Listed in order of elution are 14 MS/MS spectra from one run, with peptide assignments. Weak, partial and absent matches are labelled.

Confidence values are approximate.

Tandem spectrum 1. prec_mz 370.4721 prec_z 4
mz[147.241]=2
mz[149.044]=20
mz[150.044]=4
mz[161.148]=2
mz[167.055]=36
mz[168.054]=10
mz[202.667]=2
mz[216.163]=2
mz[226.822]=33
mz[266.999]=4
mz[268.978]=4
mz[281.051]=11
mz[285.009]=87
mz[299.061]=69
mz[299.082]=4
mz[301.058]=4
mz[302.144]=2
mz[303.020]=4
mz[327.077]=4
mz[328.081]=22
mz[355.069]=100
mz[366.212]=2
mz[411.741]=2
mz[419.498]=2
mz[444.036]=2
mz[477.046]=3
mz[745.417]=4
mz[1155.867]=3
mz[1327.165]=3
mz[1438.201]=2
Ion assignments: no ion series assigned
Proposed sequence: unidentified
Neutral mass: 1477.859 Da

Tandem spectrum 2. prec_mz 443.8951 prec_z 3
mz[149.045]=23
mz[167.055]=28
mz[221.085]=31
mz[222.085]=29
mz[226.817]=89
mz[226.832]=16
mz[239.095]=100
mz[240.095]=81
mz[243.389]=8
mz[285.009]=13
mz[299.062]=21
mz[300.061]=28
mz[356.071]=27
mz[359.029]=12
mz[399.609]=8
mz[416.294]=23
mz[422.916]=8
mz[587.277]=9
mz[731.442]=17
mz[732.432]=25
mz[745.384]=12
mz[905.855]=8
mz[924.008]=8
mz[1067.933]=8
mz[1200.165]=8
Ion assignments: no ion series assigned
Proposed sequence: none found
Neutral mass: 1328.663 Da

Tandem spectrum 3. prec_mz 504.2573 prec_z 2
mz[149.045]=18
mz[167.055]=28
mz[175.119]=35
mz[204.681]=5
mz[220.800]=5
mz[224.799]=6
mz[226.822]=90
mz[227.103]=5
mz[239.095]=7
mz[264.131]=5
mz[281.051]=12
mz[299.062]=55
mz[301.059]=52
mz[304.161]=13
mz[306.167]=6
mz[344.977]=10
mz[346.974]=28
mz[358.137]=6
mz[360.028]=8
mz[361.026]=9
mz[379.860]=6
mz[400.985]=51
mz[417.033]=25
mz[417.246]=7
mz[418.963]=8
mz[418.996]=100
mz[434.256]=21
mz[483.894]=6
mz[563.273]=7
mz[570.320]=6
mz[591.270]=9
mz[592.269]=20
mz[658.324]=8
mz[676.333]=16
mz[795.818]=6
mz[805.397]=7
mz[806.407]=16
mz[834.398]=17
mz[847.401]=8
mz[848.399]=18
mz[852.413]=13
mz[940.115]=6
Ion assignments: no ion series assigned
Proposed sequence: no confident match
Neutral mass: 1006.500 Da

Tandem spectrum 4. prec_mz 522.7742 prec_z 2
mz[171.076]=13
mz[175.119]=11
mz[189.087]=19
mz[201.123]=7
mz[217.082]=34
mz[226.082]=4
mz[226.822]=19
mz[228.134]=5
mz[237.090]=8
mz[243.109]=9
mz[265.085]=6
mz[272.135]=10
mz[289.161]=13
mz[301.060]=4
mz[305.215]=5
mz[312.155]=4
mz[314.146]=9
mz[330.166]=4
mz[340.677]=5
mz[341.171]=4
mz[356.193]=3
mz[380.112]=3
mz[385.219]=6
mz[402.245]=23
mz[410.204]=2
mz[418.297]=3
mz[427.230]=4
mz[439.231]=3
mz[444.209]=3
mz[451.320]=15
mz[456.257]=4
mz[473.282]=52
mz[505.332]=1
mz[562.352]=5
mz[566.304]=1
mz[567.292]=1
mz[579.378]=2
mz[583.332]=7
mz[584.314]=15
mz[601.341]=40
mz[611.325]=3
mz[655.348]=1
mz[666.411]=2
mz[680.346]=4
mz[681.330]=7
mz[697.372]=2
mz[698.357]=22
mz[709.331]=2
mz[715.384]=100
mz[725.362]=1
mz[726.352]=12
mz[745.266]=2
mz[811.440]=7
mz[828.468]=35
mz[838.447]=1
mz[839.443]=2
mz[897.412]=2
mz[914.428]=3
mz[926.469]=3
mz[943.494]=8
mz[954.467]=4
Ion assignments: no ion series assigned
Proposed sequence: unassigned
Neutral mass: 1043.534 Da

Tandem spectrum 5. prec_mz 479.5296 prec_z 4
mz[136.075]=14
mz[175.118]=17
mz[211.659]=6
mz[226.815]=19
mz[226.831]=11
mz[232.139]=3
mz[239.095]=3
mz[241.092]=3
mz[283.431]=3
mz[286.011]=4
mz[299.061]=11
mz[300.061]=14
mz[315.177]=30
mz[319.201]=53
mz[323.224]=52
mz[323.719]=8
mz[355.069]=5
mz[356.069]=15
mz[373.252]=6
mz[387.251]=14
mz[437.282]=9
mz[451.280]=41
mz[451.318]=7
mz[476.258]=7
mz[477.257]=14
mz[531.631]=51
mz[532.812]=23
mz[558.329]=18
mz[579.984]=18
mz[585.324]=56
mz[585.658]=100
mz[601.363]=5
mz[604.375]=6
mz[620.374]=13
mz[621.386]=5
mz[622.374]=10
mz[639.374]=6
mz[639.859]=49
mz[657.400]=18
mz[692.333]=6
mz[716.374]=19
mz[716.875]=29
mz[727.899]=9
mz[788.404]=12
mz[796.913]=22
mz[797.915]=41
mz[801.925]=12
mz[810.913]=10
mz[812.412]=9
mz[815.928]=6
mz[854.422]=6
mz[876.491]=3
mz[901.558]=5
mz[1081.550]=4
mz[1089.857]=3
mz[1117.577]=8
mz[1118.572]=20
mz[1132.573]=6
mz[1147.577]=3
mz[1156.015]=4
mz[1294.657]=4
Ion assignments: no ion series assigned
Proposed sequence: no confident match
Neutral mass: 1914.089 Da

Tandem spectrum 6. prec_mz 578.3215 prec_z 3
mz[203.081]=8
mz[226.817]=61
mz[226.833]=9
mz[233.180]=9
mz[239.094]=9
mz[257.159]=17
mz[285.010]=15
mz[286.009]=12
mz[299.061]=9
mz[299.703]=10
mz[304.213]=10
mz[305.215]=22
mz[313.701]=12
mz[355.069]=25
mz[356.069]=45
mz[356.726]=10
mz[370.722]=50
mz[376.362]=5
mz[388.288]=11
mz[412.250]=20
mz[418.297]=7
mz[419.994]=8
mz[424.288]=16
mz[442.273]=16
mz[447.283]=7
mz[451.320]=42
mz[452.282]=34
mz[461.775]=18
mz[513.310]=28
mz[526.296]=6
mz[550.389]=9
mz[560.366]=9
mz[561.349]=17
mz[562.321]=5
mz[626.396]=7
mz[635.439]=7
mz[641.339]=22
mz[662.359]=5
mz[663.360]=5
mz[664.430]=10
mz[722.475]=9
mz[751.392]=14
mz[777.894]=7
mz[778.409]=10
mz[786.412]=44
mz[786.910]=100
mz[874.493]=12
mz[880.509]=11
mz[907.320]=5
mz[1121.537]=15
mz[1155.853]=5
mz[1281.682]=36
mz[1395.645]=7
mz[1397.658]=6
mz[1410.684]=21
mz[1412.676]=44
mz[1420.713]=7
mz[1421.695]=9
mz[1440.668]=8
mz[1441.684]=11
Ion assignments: no ion series assigned
Proposed sequence: not identified
Neutral mass: 1731.943 Da

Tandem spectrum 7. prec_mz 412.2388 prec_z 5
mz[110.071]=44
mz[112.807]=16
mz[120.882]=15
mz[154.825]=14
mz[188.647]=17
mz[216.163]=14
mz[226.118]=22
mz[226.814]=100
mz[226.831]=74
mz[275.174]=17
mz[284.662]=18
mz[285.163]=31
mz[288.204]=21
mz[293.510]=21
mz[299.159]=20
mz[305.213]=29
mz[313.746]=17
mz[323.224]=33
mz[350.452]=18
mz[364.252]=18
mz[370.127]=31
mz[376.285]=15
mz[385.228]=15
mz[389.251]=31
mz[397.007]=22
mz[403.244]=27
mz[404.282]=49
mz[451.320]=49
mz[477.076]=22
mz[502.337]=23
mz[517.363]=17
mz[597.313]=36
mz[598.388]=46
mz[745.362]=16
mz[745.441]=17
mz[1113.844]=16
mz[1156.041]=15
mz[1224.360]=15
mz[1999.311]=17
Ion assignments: no ion series assigned
Proposed sequence: unidentified
Neutral mass: 2056.158 Da

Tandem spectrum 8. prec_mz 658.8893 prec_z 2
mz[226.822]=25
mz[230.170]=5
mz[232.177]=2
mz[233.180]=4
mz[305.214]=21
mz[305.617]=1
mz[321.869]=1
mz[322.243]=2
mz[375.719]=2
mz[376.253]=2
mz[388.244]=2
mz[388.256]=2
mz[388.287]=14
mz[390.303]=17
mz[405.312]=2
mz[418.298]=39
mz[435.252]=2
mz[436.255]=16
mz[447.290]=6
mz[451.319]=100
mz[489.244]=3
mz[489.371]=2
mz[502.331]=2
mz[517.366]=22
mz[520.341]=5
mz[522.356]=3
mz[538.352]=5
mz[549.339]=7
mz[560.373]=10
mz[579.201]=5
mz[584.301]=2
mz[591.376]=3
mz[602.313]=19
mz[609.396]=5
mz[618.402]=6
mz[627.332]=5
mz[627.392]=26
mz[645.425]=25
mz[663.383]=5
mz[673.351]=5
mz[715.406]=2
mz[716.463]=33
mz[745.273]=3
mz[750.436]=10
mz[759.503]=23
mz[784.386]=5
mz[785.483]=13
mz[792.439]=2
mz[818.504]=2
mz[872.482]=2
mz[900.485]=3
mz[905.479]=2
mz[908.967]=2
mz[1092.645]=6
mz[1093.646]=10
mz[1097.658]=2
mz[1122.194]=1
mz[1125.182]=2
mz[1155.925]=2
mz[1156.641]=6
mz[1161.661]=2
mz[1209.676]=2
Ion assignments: no ion series assigned
Proposed sequence: unidentified
Neutral mass: 1315.764 Da

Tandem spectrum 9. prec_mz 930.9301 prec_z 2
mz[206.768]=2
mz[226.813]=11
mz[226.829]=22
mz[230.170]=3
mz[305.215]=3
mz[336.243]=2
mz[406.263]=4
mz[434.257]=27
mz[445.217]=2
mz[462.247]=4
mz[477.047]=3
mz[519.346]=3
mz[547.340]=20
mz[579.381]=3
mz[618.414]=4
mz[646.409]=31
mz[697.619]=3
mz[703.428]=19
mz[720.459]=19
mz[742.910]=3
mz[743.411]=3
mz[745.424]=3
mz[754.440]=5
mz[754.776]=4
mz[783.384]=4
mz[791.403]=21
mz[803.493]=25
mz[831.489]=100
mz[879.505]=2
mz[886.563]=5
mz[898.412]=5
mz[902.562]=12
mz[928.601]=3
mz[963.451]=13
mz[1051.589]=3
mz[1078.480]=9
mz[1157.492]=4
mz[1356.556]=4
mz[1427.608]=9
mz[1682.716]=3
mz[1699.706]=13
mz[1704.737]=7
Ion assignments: no ion series assigned
Proposed sequence: no reliable match
Neutral mass: 1859.846 Da

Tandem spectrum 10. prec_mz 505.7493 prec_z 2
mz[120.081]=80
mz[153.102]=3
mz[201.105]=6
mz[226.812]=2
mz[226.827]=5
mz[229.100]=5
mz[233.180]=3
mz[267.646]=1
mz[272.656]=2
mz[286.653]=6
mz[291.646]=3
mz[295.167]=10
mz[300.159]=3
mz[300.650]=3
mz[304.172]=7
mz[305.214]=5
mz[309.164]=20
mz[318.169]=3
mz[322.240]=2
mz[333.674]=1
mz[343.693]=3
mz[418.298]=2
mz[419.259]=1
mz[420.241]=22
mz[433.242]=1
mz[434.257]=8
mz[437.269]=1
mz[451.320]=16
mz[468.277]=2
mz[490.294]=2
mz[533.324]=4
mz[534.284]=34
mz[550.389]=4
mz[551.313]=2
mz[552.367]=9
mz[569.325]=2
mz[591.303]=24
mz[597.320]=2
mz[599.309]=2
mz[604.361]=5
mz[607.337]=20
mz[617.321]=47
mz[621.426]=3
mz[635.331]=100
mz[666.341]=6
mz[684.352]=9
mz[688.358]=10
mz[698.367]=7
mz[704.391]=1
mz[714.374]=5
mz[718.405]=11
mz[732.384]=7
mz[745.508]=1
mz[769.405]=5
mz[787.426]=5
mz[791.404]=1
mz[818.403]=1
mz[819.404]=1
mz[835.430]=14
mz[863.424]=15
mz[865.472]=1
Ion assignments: no ion series assigned
Proposed sequence: no confident match
Neutral mass: 1009.484 Da

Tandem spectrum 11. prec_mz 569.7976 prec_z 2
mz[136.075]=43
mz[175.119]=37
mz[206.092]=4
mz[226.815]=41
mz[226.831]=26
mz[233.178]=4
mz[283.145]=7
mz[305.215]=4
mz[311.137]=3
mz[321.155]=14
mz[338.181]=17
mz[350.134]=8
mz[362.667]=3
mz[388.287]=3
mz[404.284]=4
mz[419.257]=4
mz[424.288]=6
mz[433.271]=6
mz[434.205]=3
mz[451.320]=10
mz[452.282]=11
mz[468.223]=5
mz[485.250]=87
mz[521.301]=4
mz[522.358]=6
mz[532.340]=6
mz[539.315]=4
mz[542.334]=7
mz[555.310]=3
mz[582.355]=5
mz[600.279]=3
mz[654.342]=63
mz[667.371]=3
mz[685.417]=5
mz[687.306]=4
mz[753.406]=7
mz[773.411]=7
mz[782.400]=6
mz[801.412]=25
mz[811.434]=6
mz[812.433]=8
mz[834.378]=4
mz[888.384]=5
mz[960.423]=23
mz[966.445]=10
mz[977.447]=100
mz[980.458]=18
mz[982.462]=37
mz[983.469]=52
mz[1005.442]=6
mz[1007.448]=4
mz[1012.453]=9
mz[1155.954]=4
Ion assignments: no ion series assigned
Proposed sequence: no peptide assigned
Neutral mass: 1137.581 Da

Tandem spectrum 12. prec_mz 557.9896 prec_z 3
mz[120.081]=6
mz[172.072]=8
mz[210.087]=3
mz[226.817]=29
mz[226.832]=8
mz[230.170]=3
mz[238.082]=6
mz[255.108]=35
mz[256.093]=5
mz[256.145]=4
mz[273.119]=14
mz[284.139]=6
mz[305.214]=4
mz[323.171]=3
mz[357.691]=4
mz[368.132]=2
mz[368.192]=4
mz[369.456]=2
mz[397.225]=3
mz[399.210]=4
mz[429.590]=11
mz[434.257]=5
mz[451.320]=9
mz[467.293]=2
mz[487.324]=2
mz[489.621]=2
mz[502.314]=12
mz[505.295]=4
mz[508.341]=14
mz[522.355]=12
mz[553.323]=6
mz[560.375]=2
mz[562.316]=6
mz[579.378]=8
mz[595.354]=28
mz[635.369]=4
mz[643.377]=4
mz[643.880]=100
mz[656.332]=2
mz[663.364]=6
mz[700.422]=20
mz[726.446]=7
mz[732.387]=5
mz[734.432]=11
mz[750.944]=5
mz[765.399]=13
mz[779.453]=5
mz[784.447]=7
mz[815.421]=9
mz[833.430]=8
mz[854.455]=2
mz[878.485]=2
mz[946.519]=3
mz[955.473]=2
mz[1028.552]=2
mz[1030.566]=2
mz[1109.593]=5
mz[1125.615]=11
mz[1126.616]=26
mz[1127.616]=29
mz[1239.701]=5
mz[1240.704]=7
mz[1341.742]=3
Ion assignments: y1+ (451.32), y2+ (579.38), y3+ (726.45), y8+ (1239.70), b2+ (562.32), b6+ (946.52), Imm-F (120.08), cleaved tag (305.21), y8+ M+1 (1240.70)
Proposed sequence: [+304.2071]-QEALAEFQK[+304.2071]
ID confidence: 60%
Neutral mass: 1670.947 Da

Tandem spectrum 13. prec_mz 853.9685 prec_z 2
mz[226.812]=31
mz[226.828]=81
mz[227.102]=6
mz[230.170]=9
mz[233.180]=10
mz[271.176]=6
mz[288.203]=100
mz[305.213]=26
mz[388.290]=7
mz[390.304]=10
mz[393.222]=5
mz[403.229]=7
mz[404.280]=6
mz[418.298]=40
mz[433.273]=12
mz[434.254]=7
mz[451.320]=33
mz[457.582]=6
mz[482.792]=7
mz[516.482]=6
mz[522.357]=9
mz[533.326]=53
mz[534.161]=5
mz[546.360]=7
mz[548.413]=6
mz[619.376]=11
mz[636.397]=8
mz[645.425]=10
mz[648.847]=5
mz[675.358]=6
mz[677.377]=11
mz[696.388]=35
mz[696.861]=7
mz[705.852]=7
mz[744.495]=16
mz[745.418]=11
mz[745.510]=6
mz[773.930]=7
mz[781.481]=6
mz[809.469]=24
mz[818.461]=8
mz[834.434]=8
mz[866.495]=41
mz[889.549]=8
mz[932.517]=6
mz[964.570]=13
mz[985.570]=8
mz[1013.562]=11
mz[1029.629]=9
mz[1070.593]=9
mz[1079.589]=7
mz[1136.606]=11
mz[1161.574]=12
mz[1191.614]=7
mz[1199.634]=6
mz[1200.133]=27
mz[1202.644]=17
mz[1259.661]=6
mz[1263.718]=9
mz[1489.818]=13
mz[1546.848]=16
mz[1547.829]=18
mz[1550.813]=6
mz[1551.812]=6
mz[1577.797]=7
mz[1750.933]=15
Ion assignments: no ion series assigned
Proposed sequence: none found
Neutral mass: 1705.922 Da

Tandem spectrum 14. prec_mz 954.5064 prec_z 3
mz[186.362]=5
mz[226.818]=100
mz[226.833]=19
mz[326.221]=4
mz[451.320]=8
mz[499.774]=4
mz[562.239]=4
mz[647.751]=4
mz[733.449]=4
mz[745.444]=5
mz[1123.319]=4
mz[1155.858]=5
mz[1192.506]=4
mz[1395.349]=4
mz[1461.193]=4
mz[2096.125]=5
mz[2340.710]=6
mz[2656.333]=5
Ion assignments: no ion series assigned
Proposed sequence: unidentified
Neutral mass: 2860.497 Da

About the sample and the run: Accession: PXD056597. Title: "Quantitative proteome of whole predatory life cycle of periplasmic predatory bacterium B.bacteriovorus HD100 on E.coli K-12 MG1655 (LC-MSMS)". The sample was obtained from Bdellovibrio bacteriovorus HD100. Conditions of this sample: strain: HD100 and K-12 MG1655; material: cell pellet; genotype: wild type; medium: Ca/HEPES buffer. Peptides were generated by digestion with trypsin. Acquisition instrument: Orbitrap Fusion Lumos.